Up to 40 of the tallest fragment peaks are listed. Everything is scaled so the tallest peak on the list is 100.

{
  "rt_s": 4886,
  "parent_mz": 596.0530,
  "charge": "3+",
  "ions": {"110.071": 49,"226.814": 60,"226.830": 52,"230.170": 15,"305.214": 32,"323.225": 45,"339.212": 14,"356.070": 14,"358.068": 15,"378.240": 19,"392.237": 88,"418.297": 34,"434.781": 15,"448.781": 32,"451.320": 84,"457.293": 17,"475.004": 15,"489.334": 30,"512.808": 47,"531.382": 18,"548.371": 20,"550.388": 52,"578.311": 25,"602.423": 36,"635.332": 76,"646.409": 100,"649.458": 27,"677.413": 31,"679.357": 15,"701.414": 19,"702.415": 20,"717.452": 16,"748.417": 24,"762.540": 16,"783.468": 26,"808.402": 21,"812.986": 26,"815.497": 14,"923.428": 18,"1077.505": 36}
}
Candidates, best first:
1) (+304.21)-LIDHLQLVVK(+304.21)	more likely than not, 70%
2) (+304.21)-LIDHIQLVVK(+304.21)	less likely, 30%
Mass alone cannot separate the I and L versions.
Precursor neutral mass: 1785.137 Da
Labelled peaks (top candidate): y1 +K(+304.21) at 451.320, y2 +V at 550.388, y3 +V at 649.458, y4 +L at 762.540, b1 +(+304.21)-L at 418.297, b2 +I at 531.382, b3 +D at 646.409, b4 +H at 783.468, b4(2+) at 392.237, b5(2+) +L at 448.781, b6(2+) +Q at 512.808, imm(H) at 110.071, tag ion at 305.214

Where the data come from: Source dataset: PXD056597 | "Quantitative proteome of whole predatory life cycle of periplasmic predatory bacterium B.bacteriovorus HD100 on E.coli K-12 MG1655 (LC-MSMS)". The origin of the sample is Bdellovibrio bacteriovorus HD100. Sample details: strain: HD100 and K-12 MG1655; material: cell pellet; genotype: wild type; medium: Ca/HEPES buffer. Protein cleavage by trypsin. Recorded on Orbitrap Fusion Lumos.